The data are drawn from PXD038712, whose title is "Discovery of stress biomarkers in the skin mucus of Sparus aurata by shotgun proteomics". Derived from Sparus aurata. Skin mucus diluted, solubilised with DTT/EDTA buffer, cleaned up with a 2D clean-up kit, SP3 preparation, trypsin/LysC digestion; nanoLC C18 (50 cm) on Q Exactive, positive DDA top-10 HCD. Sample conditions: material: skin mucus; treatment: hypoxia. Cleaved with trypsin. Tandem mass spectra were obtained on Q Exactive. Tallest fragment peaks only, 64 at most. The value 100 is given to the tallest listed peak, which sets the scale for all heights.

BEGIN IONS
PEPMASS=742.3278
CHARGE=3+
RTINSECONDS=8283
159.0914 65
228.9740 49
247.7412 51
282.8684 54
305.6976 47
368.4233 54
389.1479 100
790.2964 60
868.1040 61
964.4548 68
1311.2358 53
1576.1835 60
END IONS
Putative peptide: C[+57.0215]EVC[+57.0215]DLQENIWMNLTDGK
Conf.: 60%
Ions assigned: immonium W at 159.09, b3 at 389.15, y8 at 964.45